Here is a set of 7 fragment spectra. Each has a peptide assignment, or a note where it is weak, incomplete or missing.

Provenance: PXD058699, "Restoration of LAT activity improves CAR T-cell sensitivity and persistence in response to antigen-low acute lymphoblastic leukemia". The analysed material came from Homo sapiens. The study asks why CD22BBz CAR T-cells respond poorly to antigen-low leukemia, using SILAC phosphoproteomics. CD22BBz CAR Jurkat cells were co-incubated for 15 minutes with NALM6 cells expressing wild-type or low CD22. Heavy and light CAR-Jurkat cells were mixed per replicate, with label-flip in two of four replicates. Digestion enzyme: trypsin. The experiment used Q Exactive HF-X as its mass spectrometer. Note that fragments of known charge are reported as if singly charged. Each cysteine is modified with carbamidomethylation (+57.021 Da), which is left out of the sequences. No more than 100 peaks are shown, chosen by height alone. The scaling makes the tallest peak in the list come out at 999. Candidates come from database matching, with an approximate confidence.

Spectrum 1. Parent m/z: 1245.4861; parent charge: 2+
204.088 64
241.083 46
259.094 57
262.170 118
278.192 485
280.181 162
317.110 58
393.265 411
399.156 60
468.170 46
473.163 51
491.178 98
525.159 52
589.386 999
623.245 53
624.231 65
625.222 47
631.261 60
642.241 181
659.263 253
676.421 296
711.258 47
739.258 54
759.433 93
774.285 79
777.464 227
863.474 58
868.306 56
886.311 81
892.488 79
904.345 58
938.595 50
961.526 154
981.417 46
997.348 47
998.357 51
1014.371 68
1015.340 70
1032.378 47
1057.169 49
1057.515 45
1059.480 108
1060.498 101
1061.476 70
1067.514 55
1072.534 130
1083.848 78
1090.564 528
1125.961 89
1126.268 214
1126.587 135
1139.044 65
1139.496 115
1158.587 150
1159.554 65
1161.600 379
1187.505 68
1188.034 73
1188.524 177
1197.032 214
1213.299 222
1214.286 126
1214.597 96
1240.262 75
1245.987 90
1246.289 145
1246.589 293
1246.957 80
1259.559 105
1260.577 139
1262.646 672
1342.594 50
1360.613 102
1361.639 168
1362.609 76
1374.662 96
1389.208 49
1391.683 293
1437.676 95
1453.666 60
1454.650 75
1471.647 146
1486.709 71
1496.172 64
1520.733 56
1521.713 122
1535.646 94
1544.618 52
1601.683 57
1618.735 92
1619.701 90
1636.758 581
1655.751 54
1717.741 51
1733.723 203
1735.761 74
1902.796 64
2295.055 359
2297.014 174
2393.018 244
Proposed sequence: SSSNDS(ph)VDEETAES(ph)DTSPVLEK(+4), probability 55%; else SS(ph)SNDSVDEETAES(ph)DTSPVLEK(+4), probability 15%; else SSS(ph)NDSVDEETAES(ph)DTSPVLEK(+4), probability 15%; else S(ph)SSNDSVDEETAES(ph)DTSPVLEK(+4), probability 5%
The site of the modification is ambiguous.
Fragment ions under the best match: 280.181 y2, 393.265 y3, 589.386 y5, 676.421 y6, 777.464 y7, 892.488 y8, 1059.480 y9, 1188.524 y10, 1259.559 y11, 1360.613 y12, 1618.735 y14, 1733.723 y15, 491.178 b5, 262.170 y2-H2O, 961.526 y9-H3PO4, 1090.564 y10-H3PO4, 1161.600 y11-H3PO4, 1262.646 y12-H3PO4, 1342.594 y12-H2O, 1391.683 y13-H3PO4, 1471.647 y13-H2O, 1520.733 y14-H3PO4, 1601.683 y14-NH3, 473.163 b5-H2O, 659.263 b7-H3PO4, 774.285 b8-H3PO4, 1032.378 b10-H3PO4, 241.083 int EE-H2O, 259.094 int EE, 317.110 int SND

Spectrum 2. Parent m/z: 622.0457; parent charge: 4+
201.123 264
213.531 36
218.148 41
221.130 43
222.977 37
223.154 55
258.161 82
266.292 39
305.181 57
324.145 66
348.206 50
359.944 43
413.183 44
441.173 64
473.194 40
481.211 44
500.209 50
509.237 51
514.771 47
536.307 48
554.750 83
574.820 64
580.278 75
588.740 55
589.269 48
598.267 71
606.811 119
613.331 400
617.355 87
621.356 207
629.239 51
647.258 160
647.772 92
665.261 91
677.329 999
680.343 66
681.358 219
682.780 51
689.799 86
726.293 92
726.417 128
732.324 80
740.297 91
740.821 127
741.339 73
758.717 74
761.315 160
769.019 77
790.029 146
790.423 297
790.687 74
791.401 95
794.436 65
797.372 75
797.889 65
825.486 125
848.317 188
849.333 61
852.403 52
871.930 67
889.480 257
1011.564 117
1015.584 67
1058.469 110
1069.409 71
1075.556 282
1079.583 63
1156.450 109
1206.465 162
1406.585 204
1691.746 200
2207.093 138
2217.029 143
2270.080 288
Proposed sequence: LSSESHHGGS(ph)PIHWVLPAGM(ox)SAK(+4), probability 50%; else LSSES(ph)HHGGSPIHWVLPAGM(ox)SAK(+4), probability 15%; else LSS(ph)ESHHGGSPIHWVLPAGM(ox)SAK(+4), probability 10%
The site of the modification is ambiguous.
Fragment ions under the best match: 681.358 y7, 794.436 y8, 1079.583 y10, 201.123 b2, 1156.450 b11, 1406.585 b13, 1691.746 b15, 617.355 y7-CH4SO, 1015.584 y10-CH4SO, 481.211 b10-H3PO4^2+, 1058.469 b11-H3PO4, 797.372 b15-H3PO4^2+

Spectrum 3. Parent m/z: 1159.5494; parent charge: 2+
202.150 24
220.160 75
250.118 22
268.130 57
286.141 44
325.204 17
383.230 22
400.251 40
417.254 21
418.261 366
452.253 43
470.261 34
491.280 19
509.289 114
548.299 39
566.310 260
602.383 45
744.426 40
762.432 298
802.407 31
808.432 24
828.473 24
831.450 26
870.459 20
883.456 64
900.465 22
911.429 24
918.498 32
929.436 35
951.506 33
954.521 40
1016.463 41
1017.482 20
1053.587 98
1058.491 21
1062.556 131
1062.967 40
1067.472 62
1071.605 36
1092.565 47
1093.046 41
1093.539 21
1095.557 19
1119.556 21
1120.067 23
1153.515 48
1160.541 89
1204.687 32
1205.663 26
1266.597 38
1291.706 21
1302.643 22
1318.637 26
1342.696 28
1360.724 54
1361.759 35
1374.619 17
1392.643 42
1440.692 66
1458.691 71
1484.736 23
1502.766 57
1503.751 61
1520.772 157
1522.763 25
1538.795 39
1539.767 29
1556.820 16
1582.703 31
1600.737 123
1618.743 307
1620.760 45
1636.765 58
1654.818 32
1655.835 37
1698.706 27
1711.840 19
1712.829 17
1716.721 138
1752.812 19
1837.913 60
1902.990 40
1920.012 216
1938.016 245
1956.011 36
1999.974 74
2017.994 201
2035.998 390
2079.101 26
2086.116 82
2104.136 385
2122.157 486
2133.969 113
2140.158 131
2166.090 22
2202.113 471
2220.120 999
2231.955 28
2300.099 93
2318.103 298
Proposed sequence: ALPTSK(+4)PEGS(ph)LHSS(ph)PVGPSSSK(+4), probability 99%
Elemental formula: C92H146[2H]8N26O39P2 | Calculated monoisotopic mass: 2317.0844 Da | Intensity explained: 38% | Backbone bonds with an ion: 13 of 21
Fragment ions: 325.204 y3, 509.289 y5, 566.310 y6, 762.432 y8, 929.436 y9, 1016.463 y10, 1153.515 y11, 1266.597 y12, 1716.721 y16, 2133.969 y20, 383.230 b4, 470.261 b5, 602.383 b6, 828.473 b8, 1302.643 b12, 1752.812 b16, 220.160 y2-H2O, 491.280 y5-H2O, 548.299 y6-H2O, 744.426 y8-H2O, 831.450 y9-H3PO4, 911.429 y9-H2O, 918.498 y10-H3PO4, 1392.643 y14-H3PO4, 1618.743 y16-H3PO4, 1698.706 y16-H2O, 1837.913 y18-H3PO4, 2035.998 y20-H3PO4, 1058.491 y20-H2O^2+, 452.253 b5-H2O, 954.521 b10-H3PO4, 1291.706 b13-H3PO4, 1458.691 b14-H3PO4, 1654.818 b16-H3PO4, 1711.840 b17-H3PO4, 2318.103 prec, 268.130 int PTS-H2O, 286.141 int PTS, 418.261 int PTSK(+4), 1655.835 b16-H3PO4 isotope

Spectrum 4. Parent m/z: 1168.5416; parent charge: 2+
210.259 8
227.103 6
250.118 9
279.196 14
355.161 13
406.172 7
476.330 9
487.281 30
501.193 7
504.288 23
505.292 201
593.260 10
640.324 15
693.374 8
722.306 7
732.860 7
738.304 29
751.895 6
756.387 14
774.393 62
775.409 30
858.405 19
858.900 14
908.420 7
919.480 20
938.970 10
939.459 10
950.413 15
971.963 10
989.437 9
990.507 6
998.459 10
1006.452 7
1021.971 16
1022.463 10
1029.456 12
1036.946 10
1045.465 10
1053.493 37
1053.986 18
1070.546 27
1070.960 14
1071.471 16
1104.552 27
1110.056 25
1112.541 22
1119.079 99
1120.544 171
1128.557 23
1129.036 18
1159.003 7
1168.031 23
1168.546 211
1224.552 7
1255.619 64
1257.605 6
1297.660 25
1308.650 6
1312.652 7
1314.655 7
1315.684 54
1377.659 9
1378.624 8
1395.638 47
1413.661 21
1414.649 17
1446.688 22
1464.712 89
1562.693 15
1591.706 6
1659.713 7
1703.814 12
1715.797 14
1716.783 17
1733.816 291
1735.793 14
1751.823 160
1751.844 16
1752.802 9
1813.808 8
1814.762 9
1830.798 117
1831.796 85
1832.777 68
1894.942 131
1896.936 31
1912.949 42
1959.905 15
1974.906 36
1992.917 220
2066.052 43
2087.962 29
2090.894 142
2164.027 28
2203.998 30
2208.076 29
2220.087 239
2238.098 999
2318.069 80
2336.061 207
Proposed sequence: GDR(+6)EEEVER(+6)PVSS(ph)PGDPEQK(+4), probability 85%; else GDR(+6)EEEVER(+6)PVS(ph)SPGDPEQK(+4), probability 5%
The site of the modification is ambiguous.
Elemental formula: C79[13C]12H143[2H]4N28O41P | Calculated monoisotopic mass: 2335.0670 Da | Intensity explained: 28% | Backbone bonds with an ion: 11 of 19
Fragment ions under the best match: 279.196 y2, 505.292 y4, 774.393 y7, 1224.552 y11, 2164.027 y18, 593.260 b5, 722.306 b6, 950.413 b8, 1112.541 b9, 1308.650 b11, 1562.693 b13, 1659.713 b14, 1716.783 b15, 1029.456 b18^2+, 487.281 y4-H2O, 756.387 y7-H2O, 2066.052 y18-H3PO4, 1377.659 b12-H2O, 1464.712 b13-H3PO4, 732.860 b13-H3PO4^2+, 1733.816 b16-H3PO4, 1813.808 b16-H2O, 1814.762 b16-NH3, 1959.905 b18-H3PO4, 2087.962 b19-H3PO4, 1168.546 prec^2+, 2336.061 prec, 355.161 int PEQ

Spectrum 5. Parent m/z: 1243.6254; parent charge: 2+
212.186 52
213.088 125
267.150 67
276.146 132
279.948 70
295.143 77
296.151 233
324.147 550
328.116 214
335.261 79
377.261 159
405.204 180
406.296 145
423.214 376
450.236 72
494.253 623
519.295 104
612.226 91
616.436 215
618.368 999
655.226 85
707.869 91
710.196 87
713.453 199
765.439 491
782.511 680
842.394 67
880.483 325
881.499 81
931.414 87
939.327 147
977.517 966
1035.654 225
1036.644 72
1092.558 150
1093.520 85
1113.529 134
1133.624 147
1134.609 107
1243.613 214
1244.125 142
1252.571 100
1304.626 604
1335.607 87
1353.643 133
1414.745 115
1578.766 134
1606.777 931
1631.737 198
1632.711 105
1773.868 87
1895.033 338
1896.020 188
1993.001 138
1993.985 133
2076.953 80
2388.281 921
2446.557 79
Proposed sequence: HWVAPGGPYSAETPGVPS(ph)PIAALK(+4), probability 90%
Elemental formula: C112H165[2H]4N28O34P | Calculated monoisotopic mass: 2485.2345 Da | Intensity explained: 42% | Backbone bonds with an ion: 9 of 23
Fragment ions: 335.261 y3, 406.296 y4, 616.436 y6, 880.483 y8, 1133.624 y11, 1993.001 y20, 324.147 b2, 423.214 b3, 494.253 b4, 1252.571 b12, 1353.643 b13, 1606.777 b16, 782.511 y8-H3PO4, 1035.654 y11-H3PO4, 1895.033 y20-H3PO4, 405.204 b3-H2O, 1335.607 b13-H2O, 296.151 a2, 1578.766 a16

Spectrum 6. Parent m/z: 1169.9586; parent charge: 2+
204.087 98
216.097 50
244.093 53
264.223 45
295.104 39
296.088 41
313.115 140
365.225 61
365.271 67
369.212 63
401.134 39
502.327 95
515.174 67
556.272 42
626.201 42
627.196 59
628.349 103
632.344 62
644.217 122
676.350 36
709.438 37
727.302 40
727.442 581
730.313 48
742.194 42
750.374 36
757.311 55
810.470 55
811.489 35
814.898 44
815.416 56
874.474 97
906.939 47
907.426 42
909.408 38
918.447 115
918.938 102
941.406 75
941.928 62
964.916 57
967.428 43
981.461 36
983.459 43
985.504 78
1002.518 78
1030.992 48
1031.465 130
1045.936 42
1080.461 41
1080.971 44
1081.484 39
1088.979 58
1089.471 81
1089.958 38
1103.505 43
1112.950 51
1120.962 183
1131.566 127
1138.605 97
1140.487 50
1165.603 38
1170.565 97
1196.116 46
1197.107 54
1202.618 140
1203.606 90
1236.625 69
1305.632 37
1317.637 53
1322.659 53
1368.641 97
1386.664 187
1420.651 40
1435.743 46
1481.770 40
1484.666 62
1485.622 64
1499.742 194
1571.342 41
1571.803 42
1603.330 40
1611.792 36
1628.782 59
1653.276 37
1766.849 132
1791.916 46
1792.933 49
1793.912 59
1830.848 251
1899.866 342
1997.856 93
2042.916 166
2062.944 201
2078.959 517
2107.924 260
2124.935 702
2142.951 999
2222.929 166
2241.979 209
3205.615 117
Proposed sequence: NES(ph)SDEIS(ph)DAEQM(ox)PQHTLK(+4), probability 98%
Elemental formula: C87H137[2H]4N25O44P2S | Calculated monoisotopic mass: 2337.9011 Da | Intensity explained: 31% | Backbone bonds with an ion: 14 of 18
Fragment ions: 264.223 y2, 365.271 y3, 502.327 y4, 727.442 y6, 874.474 y7, 1002.518 y8, 1131.566 y9, 1202.618 y10, 1317.637 y11, 1484.666 y12, 964.916 y16^2+, 1112.950 y18^2+, 244.093 b2, 742.194 b6, 709.438 y6-H2O, 985.504 y8-NH3, 1386.664 y12-H3PO4, 1420.651 y12-CH4SO, 1499.742 y13-H3PO4, 750.374 y13-H3PO4^2+, 1628.782 y14-H3PO4, 814.898 y14-H3PO4^2+, 1830.848 y16-H3PO4, 1997.856 y17-H3PO4, 313.115 b3-H3PO4, 515.174 b5-H3PO4, 644.217 b6-H3PO4, 757.311 b7-H3PO4, 216.097 a2, 1120.962 prec-H3PO4^2+

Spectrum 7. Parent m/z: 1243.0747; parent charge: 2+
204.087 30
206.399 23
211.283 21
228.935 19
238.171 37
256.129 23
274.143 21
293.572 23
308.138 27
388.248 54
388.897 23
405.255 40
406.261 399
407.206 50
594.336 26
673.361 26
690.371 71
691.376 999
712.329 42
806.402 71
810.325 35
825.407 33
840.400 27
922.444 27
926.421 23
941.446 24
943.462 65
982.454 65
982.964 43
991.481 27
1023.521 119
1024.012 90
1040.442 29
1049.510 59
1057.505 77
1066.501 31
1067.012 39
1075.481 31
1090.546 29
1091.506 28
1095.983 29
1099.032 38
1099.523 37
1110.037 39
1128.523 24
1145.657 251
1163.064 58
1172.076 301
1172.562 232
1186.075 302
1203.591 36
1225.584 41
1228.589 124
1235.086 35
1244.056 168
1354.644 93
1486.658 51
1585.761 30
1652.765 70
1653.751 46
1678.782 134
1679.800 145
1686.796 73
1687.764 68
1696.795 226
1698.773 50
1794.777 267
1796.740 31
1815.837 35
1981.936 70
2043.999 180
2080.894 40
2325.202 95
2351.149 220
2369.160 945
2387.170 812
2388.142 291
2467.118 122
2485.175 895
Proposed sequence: TATS(ph)PK(+4)ETVEEGVEHDPGMPASK(+4), probability 95%
Elemental formula: C100H154[2H]8N27O42PS | Calculated monoisotopic mass: 2484.1331 Da | Intensity explained: 27% | Backbone bonds with an ion: 11 of 22
Fragment ions: 238.171 y2, 406.261 y4, 691.376 y7, 806.402 y8, 943.462 y9, 1228.589 y12, 1585.761 y15, 1686.796 y16, 1815.837 y17, 274.143 b3, 1128.523 b10, 1794.777 b16, 1040.442 b19^2+, 388.248 y4-H2O, 673.361 y7-H2O, 256.129 b3-H2O, 982.454 b9-NH3, 1696.795 b16-H3PO4, 1981.936 b19-H3PO4